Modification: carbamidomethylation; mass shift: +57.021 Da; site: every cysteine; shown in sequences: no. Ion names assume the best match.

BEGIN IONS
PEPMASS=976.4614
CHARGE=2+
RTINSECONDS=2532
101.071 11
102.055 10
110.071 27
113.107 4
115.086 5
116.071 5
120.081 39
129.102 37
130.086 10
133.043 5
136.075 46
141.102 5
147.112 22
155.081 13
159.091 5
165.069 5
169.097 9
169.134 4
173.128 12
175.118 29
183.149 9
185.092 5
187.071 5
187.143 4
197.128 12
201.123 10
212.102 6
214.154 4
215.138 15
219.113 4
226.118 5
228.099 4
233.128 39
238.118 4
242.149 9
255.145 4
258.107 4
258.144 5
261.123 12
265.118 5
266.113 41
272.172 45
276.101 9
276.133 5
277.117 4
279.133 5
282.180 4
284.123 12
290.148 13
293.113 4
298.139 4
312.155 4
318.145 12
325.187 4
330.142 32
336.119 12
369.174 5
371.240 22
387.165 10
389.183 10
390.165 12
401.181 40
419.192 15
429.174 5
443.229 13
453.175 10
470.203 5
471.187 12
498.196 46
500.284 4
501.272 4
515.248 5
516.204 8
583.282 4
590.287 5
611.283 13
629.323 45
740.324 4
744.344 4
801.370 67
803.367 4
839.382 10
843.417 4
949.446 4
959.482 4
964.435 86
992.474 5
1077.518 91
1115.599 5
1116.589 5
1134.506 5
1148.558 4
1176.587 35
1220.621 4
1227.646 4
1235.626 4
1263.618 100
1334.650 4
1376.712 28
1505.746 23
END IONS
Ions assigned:
y1	175.118
y2	272.172
y3	371.240
y4	500.284
y5	629.323
y6	744.344
y7	801.370
y8	964.435
y9	1077.518
y10	1176.587
y11	1263.618
y12	1376.712
y2-NH3	255.145
b4-H2O	471.187
a3	298.139
GP internal	155.081
VP-CO internal	169.134
SI-CO internal	173.128
VP internal	197.128
SI internal	201.123
PY-CO internal	233.128
PY internal	261.123
GPY internal	318.145
YGD internal	336.119
imm. E	102.055
imm. Y	136.075
ID: [+42.0106]-EGPYSISVLYGDEEVPR
Conf.: probable
PTMs: acetylation on the N-terminus
Molecular formula: C87H130N20O31
Monoisotopic mass: 1950.9211 Da
Mass error: -6.6 ppm
Share of listed intensity explained: 51%
Backbone bonds with an ion: 12 of 16
Observed mass: 1950.908 Da
Residues the ladder does not order: E1-S5

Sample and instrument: Species of origin: Homo sapiens. The sample: run type: fraction series; strain: HCCLM3; material: cells; health: hepatocellular carcinoma; method: Q Exactive, data-dependent LC-MS/MS. Which fragmentation method? HCD.